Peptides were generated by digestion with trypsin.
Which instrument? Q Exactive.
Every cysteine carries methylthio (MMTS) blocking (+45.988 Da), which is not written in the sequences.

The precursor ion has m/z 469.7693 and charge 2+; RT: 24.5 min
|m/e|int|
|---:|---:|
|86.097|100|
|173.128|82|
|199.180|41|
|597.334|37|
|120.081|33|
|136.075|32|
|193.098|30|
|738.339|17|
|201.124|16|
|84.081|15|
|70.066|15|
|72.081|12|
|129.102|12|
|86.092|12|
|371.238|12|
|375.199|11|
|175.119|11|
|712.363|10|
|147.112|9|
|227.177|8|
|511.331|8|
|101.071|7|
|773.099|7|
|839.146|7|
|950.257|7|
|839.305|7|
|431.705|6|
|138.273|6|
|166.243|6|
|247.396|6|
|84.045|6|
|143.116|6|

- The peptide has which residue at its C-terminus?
  Arginine (R)

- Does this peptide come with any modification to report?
  No, none to report.

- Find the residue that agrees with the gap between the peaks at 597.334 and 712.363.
  Observed 115.029, residue mass 115.027, matched to aspartate (D).

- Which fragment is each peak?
  70.066: immonium P, 72.081: immonium V, 84.045: immonium E-H2O, 86.097: immonium L/I, 175.119: y1, 199.180: a2, 227.177: b2, 371.238: y3, 597.334: y5, 712.363: y6

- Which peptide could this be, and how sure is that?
  LIDPEPVR
Confidence: highly likely, 95%